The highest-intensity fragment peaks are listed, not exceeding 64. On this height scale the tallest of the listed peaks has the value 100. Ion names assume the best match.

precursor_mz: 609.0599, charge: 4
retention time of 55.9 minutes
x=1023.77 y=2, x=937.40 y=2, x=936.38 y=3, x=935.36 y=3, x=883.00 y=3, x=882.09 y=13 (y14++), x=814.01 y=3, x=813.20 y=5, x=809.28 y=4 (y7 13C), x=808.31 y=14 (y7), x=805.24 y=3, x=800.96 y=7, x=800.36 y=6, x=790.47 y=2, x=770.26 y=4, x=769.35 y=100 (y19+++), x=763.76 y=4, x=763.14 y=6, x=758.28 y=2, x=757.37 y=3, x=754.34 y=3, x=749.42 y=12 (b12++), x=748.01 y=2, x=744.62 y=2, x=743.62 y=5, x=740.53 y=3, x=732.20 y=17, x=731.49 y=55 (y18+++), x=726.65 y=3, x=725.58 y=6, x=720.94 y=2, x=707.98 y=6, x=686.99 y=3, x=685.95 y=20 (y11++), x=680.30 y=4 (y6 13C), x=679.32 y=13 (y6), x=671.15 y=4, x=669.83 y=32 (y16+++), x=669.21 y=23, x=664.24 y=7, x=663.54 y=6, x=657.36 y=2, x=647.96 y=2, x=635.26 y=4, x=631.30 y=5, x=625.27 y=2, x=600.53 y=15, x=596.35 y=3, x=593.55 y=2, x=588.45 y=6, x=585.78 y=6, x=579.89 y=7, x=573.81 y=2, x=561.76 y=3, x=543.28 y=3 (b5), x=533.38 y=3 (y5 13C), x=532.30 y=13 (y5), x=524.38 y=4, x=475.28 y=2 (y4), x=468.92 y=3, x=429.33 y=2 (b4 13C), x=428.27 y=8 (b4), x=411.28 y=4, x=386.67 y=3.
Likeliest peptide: KIADDKYNDTFWKEFGTNIK
Conf.: 99%
Runners-up: nothing close
Modified residues: none
Calculated mass: 2432.2012 Da
Share of listed intensity explained: 57%
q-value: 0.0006
Source protein: Endoplasmin (HSP90B1, P14625)
Position in protein: 474-493
Neutral mass: 2432.210 Da

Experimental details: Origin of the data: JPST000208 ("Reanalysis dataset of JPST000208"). organism=Homo sapiens. Recorded for this sample: material: cultured cells; health: colorectal cancer; mixed cell lines: SW480 (non-metastatic) and SW620 (metastatic). Digestion of the proteins employed trypsin. Instrument used: LTQ Orbitrap Velos. Fragment tolerance: 0.5 m/z.